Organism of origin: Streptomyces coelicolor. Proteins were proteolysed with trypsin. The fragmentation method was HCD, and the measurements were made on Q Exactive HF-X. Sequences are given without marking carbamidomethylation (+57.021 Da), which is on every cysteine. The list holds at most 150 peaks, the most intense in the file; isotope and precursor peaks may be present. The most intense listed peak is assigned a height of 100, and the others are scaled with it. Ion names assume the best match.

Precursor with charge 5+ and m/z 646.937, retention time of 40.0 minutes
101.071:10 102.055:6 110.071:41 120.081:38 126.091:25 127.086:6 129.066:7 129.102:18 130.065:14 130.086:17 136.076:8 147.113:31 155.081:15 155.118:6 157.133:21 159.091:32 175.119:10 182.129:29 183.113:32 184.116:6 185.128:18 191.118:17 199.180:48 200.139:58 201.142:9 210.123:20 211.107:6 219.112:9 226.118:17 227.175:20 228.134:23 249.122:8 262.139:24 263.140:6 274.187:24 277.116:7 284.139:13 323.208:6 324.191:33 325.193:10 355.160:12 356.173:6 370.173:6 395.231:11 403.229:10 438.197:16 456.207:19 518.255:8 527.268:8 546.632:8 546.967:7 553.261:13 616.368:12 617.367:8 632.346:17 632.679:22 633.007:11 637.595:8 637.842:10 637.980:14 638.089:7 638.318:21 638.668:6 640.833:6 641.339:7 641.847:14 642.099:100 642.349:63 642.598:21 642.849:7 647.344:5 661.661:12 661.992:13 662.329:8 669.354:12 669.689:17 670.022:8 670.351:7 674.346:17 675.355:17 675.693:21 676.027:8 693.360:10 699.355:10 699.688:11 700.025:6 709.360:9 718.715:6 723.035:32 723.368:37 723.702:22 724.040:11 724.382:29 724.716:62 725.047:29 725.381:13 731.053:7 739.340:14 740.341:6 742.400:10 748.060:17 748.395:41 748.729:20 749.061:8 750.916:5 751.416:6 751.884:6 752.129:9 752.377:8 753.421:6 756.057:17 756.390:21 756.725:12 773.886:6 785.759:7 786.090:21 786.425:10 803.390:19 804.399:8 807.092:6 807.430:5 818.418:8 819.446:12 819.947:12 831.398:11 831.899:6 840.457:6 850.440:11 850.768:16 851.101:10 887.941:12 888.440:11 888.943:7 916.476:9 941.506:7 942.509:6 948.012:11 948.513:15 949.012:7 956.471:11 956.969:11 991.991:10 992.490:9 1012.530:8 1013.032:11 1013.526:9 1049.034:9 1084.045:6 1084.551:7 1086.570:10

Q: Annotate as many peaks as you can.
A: imm. E 102.055, imm. H 110.071, imm. K(ac)-NH3 126.091, imm. W 159.091, y1 175.119, a2 199.180, internal-PGA 226.118, b2 227.175, y2 274.187, internal-PGAE 355.160, y3 403.229, internal-PGAET 456.207, y4 518.255, y9++ 527.268, internal-PGAETP 553.261, y16+++ 637.980, y16+++ isotope 638.318, y11++ 640.833, y11++ isotope 641.339, y17+++ 661.661, y17+++ isotope 661.992, y17+++ 2nd isotope 662.329, y6 674.346, y18+++ 699.355, y18+++ isotope 699.688, y18+++ 2nd isotope 700.025, y12++ 709.360, y19+++ 723.035, y19+++ isotope 723.368, y19+++ 2nd isotope 723.702, y19+++ 3rd isotope 724.040, y20+++ 756.057, y20+++ isotope 756.390, y20+++ 2nd isotope 756.725, y13++ 773.886, y7 803.390, y7 isotope 804.399, y14++ 831.398, y14++ isotope 831.899, y22+++ 850.440, y22+++ isotope 850.768, y22+++ 2nd isotope 851.101, y15++ 887.941, y15++ isotope 888.440, y15++ 2nd isotope 888.943, y8 916.476, y16++ 956.471, y16++ isotope 956.969, y17++ 991.991, y17++ isotope 992.490, y19++ 1084.045, y19++ isotope 1084.551

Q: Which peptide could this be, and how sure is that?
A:
1. ILPGAETPWVALAHLDEHGK[Acetyl]HIEGVDEVR - 0.99

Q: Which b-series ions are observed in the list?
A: b2.